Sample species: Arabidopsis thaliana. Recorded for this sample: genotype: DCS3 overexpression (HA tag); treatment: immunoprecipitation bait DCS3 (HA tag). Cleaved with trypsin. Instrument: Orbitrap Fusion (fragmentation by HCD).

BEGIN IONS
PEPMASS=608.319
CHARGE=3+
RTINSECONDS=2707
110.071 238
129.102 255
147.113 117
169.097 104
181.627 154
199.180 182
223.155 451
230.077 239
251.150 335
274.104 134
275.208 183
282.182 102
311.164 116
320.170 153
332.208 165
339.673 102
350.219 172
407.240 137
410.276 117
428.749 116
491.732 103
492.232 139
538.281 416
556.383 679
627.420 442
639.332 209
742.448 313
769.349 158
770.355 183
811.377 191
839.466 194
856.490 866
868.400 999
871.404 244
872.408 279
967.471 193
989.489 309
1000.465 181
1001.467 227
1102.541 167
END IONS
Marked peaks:
* 147.113 = y1+
* 275.208 = y2+
* 556.383 = y5+
* 627.420 = y6+
* 742.448 = y7+
* 856.490 = y8+
* 428.749 = y8++
* 251.150 = b2+
* 350.219 = b3+
* 407.240 = b4+
* 538.281 = b5+
* 639.332 = b6+
* 320.170 = b6++
* 811.377 = b8+
* 868.400 = b9+
* 967.471 = b10+
* 129.102 = y1-H2O+
* 839.466 = y8-NH3+
* 332.208 = b3-H2O+
* 311.164 = b6-H2O++
* 339.673 = b7-H2O++
* 223.155 = a2+
* 169.097 = internal AP
* 230.077 = internal ND
* 274.104 = internal TGD
* 282.182 = internal PAL
* 410.276 = internal PALK
* 110.071 = imm(H)
Peptide matches:
* HIVGMTGDGVNDAPALKK: 99%
PTMs: none; Formula: C78H131N23O25S; Bond coverage: 13 of 17; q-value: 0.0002; Measured neutral mass: 1821.935 Da